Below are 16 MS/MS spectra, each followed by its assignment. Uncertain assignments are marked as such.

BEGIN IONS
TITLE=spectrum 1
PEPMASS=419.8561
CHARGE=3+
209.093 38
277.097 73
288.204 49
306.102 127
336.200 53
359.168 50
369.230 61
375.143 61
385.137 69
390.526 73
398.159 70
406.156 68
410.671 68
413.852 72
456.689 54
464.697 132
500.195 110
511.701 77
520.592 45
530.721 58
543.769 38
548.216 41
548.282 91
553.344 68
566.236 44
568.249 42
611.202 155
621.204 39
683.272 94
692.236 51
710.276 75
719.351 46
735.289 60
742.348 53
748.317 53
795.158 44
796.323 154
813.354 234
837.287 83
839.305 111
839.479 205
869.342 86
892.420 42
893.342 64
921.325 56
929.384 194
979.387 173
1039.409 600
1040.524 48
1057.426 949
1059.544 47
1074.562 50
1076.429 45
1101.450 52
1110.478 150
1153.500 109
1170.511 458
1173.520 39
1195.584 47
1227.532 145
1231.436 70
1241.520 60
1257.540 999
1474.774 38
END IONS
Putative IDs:
1. SLEDQVEMLR + a potassium ion in place of a proton (+37.956 Da) (site open) [good, 90%]
Source protein: Glucosidase 2 subunit beta (PRKCSH, P14314)
Ions assigned: 288.204 y2, 548.282 y4, 464.697 y7^2, 1057.426 y8, 1170.511 y9, 611.202 b5, 710.276 b6, 839.305 b7, 1039.409 y8-H2O, 413.852 prec-H2O^3, 1257.540 prec

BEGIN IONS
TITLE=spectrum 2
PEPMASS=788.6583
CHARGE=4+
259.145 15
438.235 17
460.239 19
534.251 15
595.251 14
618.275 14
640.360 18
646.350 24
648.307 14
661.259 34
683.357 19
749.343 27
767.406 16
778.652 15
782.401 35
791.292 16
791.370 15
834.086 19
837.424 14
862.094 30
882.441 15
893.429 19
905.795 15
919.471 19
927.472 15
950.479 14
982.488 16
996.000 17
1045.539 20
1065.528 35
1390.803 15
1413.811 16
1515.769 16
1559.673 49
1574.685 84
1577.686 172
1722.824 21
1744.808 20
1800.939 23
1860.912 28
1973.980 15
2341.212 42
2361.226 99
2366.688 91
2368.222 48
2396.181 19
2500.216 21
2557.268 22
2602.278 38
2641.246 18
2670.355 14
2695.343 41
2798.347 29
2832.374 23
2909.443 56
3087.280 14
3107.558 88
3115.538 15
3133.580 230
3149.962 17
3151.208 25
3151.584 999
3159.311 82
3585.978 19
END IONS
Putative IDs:
1. QLLLTADDRVNPC(+57.02)IGGVILFHETLYQK and a potassium ion in place of a proton (+37.956 Da), position not fixed by the fragments [tentative, 40%]
Ions assigned: 438.235 y3, 1065.528 y8, 646.350 y10^2, 1860.912 b17, 1973.980 b18, 2500.216 b22, 834.086 b22^3, 2341.212 y20-H2O, 1744.808 b16-NH3, 3151.584 prec

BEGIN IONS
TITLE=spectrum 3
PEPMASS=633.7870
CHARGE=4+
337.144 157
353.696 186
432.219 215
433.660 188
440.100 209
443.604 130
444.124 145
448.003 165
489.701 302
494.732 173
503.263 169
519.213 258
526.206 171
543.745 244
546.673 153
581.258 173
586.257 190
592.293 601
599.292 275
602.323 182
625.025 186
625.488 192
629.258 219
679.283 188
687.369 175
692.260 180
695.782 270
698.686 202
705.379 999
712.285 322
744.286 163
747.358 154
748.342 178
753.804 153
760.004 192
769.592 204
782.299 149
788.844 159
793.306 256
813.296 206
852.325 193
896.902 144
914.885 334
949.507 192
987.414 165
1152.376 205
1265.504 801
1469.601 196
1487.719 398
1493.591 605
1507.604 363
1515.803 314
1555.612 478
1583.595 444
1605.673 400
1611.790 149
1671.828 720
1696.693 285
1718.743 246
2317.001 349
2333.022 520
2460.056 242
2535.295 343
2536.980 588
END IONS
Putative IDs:
1. AEGSDVANAVLDGADC(+57.02)IMLSGETAK plus a potassium ion in place of a proton (+37.956 Da), site not determined [tentative, 40%]
Ions assigned: 592.293 y6, 705.379 y7, 949.507 y9, 695.782 y13^2, 1583.595 b16, 1696.693 b17, 687.369 y7-H2O, 744.286 y14-H2O^2, 1555.612 a16

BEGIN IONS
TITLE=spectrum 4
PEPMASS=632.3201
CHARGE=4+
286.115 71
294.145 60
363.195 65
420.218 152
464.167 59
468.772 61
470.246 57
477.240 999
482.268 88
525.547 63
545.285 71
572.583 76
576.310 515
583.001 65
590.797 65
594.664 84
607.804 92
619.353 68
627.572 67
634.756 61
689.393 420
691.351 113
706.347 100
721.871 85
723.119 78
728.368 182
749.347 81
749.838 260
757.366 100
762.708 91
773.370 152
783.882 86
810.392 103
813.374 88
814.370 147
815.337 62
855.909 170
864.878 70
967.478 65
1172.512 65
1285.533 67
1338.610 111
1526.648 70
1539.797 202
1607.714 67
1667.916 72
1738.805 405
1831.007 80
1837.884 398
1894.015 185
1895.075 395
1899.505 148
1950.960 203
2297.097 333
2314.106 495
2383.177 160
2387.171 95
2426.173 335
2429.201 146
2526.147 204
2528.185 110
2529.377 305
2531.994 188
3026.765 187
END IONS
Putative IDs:
1. VLEDSDLKKSDIDEIVLVGGSTR with a calcium ion in place of two protons (+37.947 Da) (unlocalised) [tentative, 40%]
Ions assigned: 363.195 y3, 420.218 y4, 477.240 y5, 576.310 y6, 689.393 y7, 706.347 y13^2, 2314.106 y21, 813.374 b14^2, 1738.805 b15, 1837.884 b16, 1950.960 b17, 2297.097 y21-NH3, 1607.714 b14-H2O, 967.478 b17-NH3^2

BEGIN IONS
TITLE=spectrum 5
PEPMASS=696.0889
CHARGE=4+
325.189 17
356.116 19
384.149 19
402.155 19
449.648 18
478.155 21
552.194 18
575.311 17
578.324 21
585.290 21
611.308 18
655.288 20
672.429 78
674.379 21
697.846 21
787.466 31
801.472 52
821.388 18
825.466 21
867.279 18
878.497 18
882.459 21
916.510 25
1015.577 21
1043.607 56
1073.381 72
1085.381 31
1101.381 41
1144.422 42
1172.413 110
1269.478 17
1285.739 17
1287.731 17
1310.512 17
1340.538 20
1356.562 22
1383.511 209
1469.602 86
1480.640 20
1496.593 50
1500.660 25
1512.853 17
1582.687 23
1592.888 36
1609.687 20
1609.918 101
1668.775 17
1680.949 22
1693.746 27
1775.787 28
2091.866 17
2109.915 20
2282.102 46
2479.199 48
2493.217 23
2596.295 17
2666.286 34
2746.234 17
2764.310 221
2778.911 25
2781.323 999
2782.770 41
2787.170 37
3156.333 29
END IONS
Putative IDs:
1. DATNVGDEGGFAPNILENKEGLELLK + a calcium ion in place of two protons (+37.947 Da) (site open) [tentative, 40%]
Ions assigned: 672.429 y6, 801.472 y7, 1043.607 y9, 1285.739 y11, 1512.853 y13, 1609.918 y14, 1680.949 y15, 2666.286 y25, 402.155 b4, 1101.381 b11, 1172.413 b12, 1269.478 b13, 1383.511 b14, 1496.593 b15, 1609.687 b16, 2109.915 b20, 578.324 y10-NH3^2, 1592.888 y14-NH3, 384.149 b4-H2O, 2091.866 b20-H2O, 1073.381 a11, 1144.422 a12, 2781.323 prec, 325.189 internal PNI

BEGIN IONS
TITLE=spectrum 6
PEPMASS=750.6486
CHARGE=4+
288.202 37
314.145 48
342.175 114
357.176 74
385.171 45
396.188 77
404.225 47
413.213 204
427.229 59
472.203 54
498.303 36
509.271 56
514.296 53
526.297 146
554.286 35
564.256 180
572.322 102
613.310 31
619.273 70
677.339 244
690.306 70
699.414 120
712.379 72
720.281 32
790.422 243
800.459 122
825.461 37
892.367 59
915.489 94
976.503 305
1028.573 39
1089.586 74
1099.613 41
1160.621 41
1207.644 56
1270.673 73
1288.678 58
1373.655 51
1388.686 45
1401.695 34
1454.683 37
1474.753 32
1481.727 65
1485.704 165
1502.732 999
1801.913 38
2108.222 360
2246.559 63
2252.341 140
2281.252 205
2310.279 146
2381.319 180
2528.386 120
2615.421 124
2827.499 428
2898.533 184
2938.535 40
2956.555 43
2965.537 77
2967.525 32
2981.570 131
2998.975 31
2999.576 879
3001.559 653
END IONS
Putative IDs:
1. TAT(-18.01)ESFASDPILYRPVAVALDTKGPEIR [speculative, 35%]
2. T(-18.01)ATESFASDPILYRPVAVALDTKGPEIR [speculative, 30%]
3. TATE(-18.01)SFASDPILYRPVAVALDTKGPEIR [speculative, 10%]
4. TATES(-18.01)FASDPILYRPVAVALDTKGPEIR [speculative, 10%]
The fragments leave the site open.
Source protein: Pyruvate kinase PKM (PKM, P14618)
Ions assigned (top candidate): 288.202 y2, 514.296 y4, 699.414 y6, 800.459 y7, 915.489 y8, 1028.573 y9, 1099.613 y10, 2108.222 y19, 2310.279 y21, 2381.319 y22, 2528.386 y23, 2615.421 y24, 2827.499 y26, 2898.533 y27, 385.171 b4, 472.203 b5, 619.273 b6, 690.306 b7, 892.367 b9, 1801.913 b17, 357.176 a4, 2999.576 prec

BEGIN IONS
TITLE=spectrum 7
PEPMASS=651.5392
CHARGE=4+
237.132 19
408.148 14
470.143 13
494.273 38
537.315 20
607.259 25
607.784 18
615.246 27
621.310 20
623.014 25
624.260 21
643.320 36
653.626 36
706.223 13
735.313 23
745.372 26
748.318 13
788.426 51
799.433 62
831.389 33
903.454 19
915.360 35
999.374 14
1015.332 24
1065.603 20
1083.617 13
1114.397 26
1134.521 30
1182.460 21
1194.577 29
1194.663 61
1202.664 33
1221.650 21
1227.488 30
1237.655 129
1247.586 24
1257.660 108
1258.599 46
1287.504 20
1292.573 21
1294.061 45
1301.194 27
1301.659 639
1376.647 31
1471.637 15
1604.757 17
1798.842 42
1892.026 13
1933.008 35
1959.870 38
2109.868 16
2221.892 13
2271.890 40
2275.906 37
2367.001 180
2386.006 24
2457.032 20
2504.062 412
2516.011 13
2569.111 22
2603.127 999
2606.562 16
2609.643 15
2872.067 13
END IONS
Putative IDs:
1. VHKEC(+47.98)C(+57.02)HGDLLEC(+57.02)ADDRADLAK [good, 90%]
Modifications: trioxidation on C5, carbamidomethylation on C6 and carbamidomethylation on C13 | Molecular formula: C103H167N33O40S3 | Error: +2.6 ppm | Intensity explained: 53% | Source protein: Albumin (ALB, P02769)
Ions assigned: 788.426 y7, 903.454 y8, 1134.521 y10, 1376.647 y12, 745.372 y13^2, 1604.757 y14, 831.389 y15^2, 1798.842 y16, 653.626 y17^3, 2109.868 y18, 2367.001 y20, 2504.062 y21, 237.132 b2, 494.273 b4, 999.374 b8, 1114.397 b9, 1227.488 b10, 735.313 b12^2, 2386.006 b20, 2457.032 b21, 2221.892 y19-NH3, 2603.127 prec, 470.143 internal C(+57.02)HGD

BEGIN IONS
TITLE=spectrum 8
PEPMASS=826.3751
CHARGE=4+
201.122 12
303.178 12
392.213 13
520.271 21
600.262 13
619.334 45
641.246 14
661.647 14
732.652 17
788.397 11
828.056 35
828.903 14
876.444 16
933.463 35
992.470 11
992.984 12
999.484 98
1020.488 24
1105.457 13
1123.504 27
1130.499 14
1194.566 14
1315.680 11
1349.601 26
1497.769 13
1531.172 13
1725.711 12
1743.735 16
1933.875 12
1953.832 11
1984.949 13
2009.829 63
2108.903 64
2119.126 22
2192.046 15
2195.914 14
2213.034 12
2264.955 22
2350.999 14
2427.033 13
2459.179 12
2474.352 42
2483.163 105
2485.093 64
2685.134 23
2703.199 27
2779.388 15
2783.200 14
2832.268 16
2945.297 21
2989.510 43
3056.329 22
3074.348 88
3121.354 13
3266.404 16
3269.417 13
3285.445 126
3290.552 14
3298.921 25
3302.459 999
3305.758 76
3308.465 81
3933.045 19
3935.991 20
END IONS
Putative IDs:
1. DIENQYETQITQIEHEVSSSGQEVQSSAK with a potassium ion in place of a proton (+37.956 Da); the site is not settled [tentative, 40%]
Ions assigned: 392.213 y4, 520.271 y5, 619.334 y6, 876.444 y8, 933.463 y9, 1020.488 y10, 1194.566 y12, 2703.199 y24, 2945.297 y26, 3074.348 y27, 600.262 b5, 1743.735 b14, 2009.829 b16, 2108.903 b17, 2195.914 b18, 2427.033 b21, 2783.200 b24, 3056.329 y27-H2O, 1725.711 b14-H2O, 2264.955 b19-H2O, 201.122 a2, 3302.459 prec

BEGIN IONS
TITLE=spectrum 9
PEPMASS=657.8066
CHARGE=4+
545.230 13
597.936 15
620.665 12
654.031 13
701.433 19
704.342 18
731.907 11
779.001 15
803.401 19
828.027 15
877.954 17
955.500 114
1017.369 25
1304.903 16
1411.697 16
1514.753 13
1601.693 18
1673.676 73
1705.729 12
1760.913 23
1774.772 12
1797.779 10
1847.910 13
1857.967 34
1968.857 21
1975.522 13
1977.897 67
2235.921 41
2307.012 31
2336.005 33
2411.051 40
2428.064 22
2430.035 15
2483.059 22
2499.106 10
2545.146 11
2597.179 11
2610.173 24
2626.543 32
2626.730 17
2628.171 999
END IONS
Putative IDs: no reliable match

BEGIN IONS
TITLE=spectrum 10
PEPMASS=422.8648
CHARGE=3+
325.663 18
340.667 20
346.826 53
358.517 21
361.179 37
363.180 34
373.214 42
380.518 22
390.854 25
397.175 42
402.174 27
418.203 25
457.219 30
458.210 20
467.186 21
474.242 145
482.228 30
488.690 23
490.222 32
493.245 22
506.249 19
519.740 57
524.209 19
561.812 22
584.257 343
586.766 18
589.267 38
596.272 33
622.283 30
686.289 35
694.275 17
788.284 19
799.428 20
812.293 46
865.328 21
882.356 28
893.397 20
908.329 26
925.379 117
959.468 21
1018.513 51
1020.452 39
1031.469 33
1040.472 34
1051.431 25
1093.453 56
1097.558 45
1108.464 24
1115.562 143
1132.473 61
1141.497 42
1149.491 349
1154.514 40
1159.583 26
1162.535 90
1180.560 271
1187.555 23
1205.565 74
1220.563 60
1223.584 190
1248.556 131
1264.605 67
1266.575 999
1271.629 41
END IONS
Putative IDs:
1. VEIIANDQGNR with a calcium ion in place of two protons (+37.947 Da); the site is not settled [fair, 80%]
2. VEILANDQGNR + a calcium ion in place of two protons (+37.947 Da) (site open) [speculative, 10%]
I/L variants: identical fragment masses.
Ions assigned (top candidate): 474.242 y4, 812.293 y7, 925.379 y8, 519.740 y9^2, 346.826 y9^3, 584.257 y10^2, 457.219 y4-NH3, 1020.452 y9-H2O, 1149.491 y10-H2O, 1266.575 prec

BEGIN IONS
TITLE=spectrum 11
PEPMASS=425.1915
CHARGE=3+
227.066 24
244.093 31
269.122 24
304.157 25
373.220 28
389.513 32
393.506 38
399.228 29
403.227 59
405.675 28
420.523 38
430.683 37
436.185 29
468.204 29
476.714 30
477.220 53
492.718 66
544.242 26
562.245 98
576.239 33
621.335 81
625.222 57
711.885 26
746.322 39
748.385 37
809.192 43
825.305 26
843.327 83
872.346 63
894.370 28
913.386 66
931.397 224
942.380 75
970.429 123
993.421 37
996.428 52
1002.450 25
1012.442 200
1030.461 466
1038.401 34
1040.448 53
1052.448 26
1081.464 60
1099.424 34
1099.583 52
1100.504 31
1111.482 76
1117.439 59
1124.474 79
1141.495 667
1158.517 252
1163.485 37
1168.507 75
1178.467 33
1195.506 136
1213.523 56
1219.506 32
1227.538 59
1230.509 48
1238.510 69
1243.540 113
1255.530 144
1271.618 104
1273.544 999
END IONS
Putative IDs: not identified

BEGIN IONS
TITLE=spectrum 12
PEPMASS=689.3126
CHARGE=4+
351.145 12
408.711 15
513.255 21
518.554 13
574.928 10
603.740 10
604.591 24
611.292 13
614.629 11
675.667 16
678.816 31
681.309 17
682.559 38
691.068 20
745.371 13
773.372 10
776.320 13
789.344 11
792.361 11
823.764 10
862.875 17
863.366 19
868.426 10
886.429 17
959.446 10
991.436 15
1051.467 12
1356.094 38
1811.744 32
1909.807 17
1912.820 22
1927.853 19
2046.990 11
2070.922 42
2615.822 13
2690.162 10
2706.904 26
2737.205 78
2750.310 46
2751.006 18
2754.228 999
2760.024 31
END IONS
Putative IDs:
1. NNRQPYAVSELAGHQTSAESWGTGR, carrying a calcium ion in place of two protons (+37.947 Da) at an undetermined site [tentative, 40%]
Ions assigned: 792.361 y7, 1051.467 y10, 862.875 y16^2, 1811.744 y17, 604.591 y17^3, 991.436 y19^2, 513.255 b4, 773.372 b6, 745.371 a6, 2754.228 prec

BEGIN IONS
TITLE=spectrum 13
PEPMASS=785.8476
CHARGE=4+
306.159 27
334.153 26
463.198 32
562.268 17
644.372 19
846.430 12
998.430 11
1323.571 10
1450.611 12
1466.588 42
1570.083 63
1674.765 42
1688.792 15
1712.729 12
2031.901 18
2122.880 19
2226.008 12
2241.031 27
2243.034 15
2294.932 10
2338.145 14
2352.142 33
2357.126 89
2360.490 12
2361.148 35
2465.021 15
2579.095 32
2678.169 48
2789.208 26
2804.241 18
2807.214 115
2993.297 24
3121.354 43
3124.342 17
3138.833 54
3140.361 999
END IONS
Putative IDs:
1. FWEVISDEHGIDPTGTYHGDSDLQLDR plus a potassium ion in place of a proton (+37.956 Da), site not determined [tentative, 40%]
Ions assigned: 644.372 y5, 846.430 y7, 1674.765 y15, 2226.008 y20, 2579.095 y23, 2678.169 y24, 2807.214 y25, 2993.297 y26, 998.430 y26^3, 334.153 b2, 463.198 b3, 562.268 b4, 1466.588 b12, 2122.880 b18, 2294.932 b20, 2789.208 y25-H2O, 306.159 a2, 3140.361 prec

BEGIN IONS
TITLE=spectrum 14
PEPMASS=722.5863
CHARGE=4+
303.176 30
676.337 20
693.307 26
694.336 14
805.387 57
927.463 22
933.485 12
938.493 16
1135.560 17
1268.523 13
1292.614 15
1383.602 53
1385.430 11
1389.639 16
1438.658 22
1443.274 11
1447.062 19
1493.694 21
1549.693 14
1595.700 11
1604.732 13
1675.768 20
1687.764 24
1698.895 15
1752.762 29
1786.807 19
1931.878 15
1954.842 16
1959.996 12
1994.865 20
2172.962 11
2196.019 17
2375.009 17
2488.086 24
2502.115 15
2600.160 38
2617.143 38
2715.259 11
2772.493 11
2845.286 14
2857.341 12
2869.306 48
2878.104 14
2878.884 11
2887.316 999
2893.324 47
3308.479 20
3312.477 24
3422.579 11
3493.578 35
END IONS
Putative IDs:
1. SSILLDVKPWDDETDMAKLEEC(+57.02)VR with a calcium ion in place of two protons (+37.947 Da); the site is not settled [tentative, 40%]
Ions assigned: 805.387 y6, 933.485 y7, 1135.560 y9, 1595.700 y13, 2600.160 y21, 1292.614 b11, 1752.762 b15, 1954.842 b17, 2196.019 b19, 1389.639 b12-H2O, 2887.316 prec

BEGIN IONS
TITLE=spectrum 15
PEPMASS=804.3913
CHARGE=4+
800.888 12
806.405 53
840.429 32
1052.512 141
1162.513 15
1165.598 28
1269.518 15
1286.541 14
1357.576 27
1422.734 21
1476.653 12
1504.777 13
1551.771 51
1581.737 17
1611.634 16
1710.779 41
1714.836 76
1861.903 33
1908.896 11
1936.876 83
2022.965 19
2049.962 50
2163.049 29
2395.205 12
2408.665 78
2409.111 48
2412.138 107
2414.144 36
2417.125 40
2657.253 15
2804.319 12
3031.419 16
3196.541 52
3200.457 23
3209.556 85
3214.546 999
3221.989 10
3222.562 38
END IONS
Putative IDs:
1. YASIC(+57.02)QQNGIVPIVEPEILPDGDHDLKR with a calcium ion in place of two protons (+37.947 Da) (unlocalised) [tentative, 40%]
Ions assigned: 840.429 y7, 1052.512 y9, 1165.598 y10, 1504.777 y13, 1710.779 b15, 1936.876 b17, 2049.962 b18, 2163.049 b19, 2414.144 b22-H2O, 3214.546 prec

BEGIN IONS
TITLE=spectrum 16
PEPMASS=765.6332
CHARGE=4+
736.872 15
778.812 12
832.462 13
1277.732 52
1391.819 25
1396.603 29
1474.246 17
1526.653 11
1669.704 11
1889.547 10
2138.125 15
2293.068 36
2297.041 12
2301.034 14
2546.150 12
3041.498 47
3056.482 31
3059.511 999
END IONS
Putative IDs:
1. DGNASGTTLLEALDC(+57.02)ILPPTRPTDKPLR with a calcium ion in place of two protons (+37.947 Da) (unlocalised) [tentative, 40%]
Ions assigned: 1277.732 y11, 832.462 y14^2, 1396.603 b14, 1669.704 b16, 3059.511 prec

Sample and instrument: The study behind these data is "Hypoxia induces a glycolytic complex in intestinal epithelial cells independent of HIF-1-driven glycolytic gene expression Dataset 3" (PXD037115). In terms of species, the sample is from Homo sapiens. Digestion of the proteins employed trypsin. The mass spectrometer was Q Exactive. Fragment m/z values are singly charged equivalents where a charge could be assigned, and as recorded otherwise.